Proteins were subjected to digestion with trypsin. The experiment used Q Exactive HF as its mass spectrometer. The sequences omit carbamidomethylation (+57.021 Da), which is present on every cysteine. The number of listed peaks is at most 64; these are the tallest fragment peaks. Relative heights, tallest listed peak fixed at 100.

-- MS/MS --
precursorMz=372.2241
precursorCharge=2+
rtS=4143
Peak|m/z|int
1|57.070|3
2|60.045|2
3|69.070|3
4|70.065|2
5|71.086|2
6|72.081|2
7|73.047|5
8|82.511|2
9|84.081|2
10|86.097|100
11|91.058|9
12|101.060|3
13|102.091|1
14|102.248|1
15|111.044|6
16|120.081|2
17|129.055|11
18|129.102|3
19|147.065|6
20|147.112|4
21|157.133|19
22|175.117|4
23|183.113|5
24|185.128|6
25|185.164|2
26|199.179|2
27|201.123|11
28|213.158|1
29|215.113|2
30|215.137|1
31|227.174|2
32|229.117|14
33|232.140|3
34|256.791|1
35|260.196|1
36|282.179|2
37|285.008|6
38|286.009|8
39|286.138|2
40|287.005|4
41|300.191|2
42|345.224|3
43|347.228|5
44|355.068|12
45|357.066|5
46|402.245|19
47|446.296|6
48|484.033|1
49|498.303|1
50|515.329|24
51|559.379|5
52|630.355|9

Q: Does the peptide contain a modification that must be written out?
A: Negative.

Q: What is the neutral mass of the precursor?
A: 742.434 Da [(m/z − 1.00728) × 2].

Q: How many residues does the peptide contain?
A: Number of residues: 7.

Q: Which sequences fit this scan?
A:
#1 IDLGLGR	0.99

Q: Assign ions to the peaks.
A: immonium L/I = 86.097, y5 = 515.329, y4 = 402.245, b2 = 229.117, a2 = 201.123, y6 = 630.355, y1 = 175.117, y2 = 232.140, y3 = 345.224, y2-NH3 = 215.113, internal-DLG = 286.138, y5-NH3 = 498.303

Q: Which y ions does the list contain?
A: y1, y2, y3, y4, y5 and y6.